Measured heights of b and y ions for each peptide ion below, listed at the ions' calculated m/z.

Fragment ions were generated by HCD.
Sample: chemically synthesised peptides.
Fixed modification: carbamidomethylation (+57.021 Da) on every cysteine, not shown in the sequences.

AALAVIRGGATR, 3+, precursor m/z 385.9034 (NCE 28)
143.081 120 (b2); 175.119 60 (y1); 256.166 50 (b3); 365.720 80 (y7++); 415.254 330 (y8++); 450.772 969 (y9++); 461.247 50 (y5); 507.314 999 (y10++)
542.833 270 (y11++)

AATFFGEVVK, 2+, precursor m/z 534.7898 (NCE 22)
143.081 470 (b2); 147.113 160 (y1); 244.129 440 (b3); 246.181 80 (y2); 345.250 50 (y3); 391.198 90 (b4); 413.229 120 (y7++); 463.753 919 (y8++)
474.292 40 (y4); 499.271 70 (y9++); 531.314 519 (y5); 538.266 70 (b5); 678.382 999 (y6); 823.398 20 (b8); 825.451 470 (y7); 922.467 30 (b9)
926.498 450 (y8); 997.535 30 (y9)

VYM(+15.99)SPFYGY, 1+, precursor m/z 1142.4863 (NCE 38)
182.081 370 (y1); 239.103 470 (y2); 263.139 999 (b2); 402.166 430 (y3); 410.174 629 (b3); 497.206 130 (b4); 594.259 60 (b5); 646.287 200 (y5)
741.328 50 (b6)

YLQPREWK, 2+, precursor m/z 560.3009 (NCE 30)
147.113 110 (y1); 277.155 270 (b2); 333.192 190 (y2); 358.198 20 (y5++); 405.213 100 (b3); 422.227 160 (y6++); 478.769 180 (y7++); 618.336 30 (y4)
658.367 20 (b5); 715.389 999 (y5); 787.410 180 (b6); 843.447 569 (y6); 956.531 100 (y7); 973.489 70 (b7)

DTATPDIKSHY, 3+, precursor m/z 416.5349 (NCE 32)
182.081 170 (y1); 217.082 150 (b2); 267.637 10 (y4++); 288.119 20 (b3); 319.140 230 (y2); 324.179 200 (y5++); 381.693 70 (y6++); 389.167 10 (b4)
406.172 320 (y3); 421.716 40 (b8++); 430.219 999 (y7++); 480.743 140 (y8++); 516.261 40 (y9++); 534.267 310 (y4); 647.351 260 (y5); 762.378 280 (y6)
859.431 270 (y7)

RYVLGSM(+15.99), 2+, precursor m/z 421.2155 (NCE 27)
166.053 999 (y1); 253.085 380 (y2); 266.666 10 (b4++); 310.107 250 (y3); 320.172 60 (b2); 338.692 10 (b6++); 419.240 420 (b3); 423.191 140 (y4)
532.324 839 (b4); 589.346 719 (b5); 676.378 759 (b6)

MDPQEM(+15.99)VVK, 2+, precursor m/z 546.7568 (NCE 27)
147.113 30 (y1); 247.075 120 (b2); 423.723 999 (y7++); 481.237 40 (y8++); 621.328 30 (y5); 749.386 30 (y6); 846.439 210 (y7); 961.466 40 (y8)

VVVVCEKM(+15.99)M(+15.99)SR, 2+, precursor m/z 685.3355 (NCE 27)
175.119 50 (y1); 199.144 629 (b2); 262.151 50 (y2); 298.213 599 (b3); 397.281 120 (b4); 409.186 50 (y3); 487.199 230 (y7++); 536.733 490 (y8++)
554.764 220 (b9++); 556.222 140 (y4); 557.312 50 (b5); 586.267 999 (y9++); 635.801 210 (y10++); 684.317 200 (y5); 686.354 60 (b6); 813.359 190 (y6)
973.390 470 (y7); 1072.458 360 (y8); 1108.520 60 (b9); 1171.527 230 (y9)

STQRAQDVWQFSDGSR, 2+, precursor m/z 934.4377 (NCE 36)
175.119 230 (y1); 189.087 30 (b2); 319.172 999 (y3); 473.247 50 (b4); 521.231 40 (y5); 668.300 40 (y6); 787.369 599 (b7); 796.358 30 (y7)
886.438 120 (b8); 982.438 150 (y8); 1072.517 100 (b9); 1081.506 370 (y9); 1196.533 110 (y10); 1200.576 40 (b10); 1324.592 40 (y11); 1395.629 50 (y12)
1549.703 100 (b13)